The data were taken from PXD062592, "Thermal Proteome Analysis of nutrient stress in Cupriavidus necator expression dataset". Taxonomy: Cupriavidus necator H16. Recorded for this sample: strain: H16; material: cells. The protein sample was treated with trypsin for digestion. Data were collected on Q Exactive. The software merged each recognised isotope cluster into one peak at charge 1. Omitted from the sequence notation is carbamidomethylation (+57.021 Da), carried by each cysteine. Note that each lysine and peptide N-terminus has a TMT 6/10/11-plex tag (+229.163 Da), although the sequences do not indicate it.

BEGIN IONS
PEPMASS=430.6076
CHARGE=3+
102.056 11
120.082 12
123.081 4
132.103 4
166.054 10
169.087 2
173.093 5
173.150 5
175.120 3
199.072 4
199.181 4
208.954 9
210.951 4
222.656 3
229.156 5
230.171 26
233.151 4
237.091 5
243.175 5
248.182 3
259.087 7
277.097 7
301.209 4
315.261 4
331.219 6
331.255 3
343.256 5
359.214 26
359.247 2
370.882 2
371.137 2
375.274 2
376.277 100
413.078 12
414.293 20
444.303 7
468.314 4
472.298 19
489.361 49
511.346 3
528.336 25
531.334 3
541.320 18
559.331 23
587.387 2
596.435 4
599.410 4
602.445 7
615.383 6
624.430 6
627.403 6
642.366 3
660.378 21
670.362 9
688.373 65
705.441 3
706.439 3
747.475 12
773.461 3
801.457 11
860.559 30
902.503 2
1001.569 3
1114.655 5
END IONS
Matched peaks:
Imm-E: 102.056
tag ion: 230.171
a1: 331.219
b1: 359.214
y1-NH3: 359.247
y1: 376.277
a2: 444.303
b2: 472.298
y2: 489.361
a3: 531.334
b3-H2O: 541.320
b3: 559.331
y3: 602.445
a4: 660.378
b4-H2O: 670.362
b4: 688.373
a5: 773.461
b5: 801.457
Suggested sequence: EISELIK
Confidence: secure
Alternatives: n/a
Calculated monoisotopic mass: 1288.8008 Da; Precursor mass error: +0.1 ppm; Bond coverage: 6 of 6; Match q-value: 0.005; Precursor neutral mass: 1288.801 Da